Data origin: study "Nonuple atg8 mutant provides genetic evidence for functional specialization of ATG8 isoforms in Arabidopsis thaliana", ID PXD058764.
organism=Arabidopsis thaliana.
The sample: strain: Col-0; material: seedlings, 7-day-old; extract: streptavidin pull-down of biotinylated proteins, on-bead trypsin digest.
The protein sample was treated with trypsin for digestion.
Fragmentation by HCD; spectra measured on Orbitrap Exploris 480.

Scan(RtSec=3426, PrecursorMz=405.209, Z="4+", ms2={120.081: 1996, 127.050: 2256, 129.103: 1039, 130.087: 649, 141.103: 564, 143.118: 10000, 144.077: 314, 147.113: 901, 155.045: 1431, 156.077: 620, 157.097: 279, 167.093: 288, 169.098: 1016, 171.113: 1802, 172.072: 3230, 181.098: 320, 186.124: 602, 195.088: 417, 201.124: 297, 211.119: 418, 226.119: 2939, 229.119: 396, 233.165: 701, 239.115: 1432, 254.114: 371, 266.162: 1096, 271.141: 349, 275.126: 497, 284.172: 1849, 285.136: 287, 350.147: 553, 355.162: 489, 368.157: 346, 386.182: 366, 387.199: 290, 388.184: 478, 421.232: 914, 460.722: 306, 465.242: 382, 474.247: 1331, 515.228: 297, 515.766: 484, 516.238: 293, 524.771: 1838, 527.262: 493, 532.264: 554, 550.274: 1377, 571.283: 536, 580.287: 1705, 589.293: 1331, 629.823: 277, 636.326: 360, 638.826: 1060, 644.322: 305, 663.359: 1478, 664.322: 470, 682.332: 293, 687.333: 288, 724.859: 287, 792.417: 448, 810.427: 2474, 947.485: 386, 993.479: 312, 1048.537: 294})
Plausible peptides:
* AVGNVETHFIEHHK (confidence 99%)
Molecular formula: C72H108N22O21
Intensity explained: 74%
Backbone bonds with an ion: 11 of 13
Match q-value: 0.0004
Observed mass: 1616.807 Da
Termini: one end was not made by the enzyme
Order not fixed by the main ion series: A1-V2, G3-N4
Peaks accounted for:
147.113	y1
284.172	y2
421.232	y3
211.119	y3++
550.274	y4
663.359	y5
810.427	y6
947.485	y7
474.247	y7++
1048.537	y8
524.771	y8++
589.293	y9++
638.826	y10++
171.113	b2
129.103	y1-H2O
130.087	y1-NH3
266.162	y2-H2O
532.264	y4-H2O
792.417	y6-H2O
465.242	y7-H2O++
515.766	y8-H2O++
580.287	y9-H2O++
629.823	y10-H2O++
687.333	y11-NH3++
143.118	a2
144.077	int(GN-CO)
157.097	int(VG)
172.072	int(GN)
201.124	int(VE-CO)
229.119	int(VE)
239.115	int(TH)
271.141	int(VGN)
275.126	int(HH)
285.136	int(HF)
350.147	int(ETH-H2O)
368.157	int(ETH)
386.182	int(THF)
515.228	int(ETHF)
527.262	int(HFIE)
120.081	Imm-F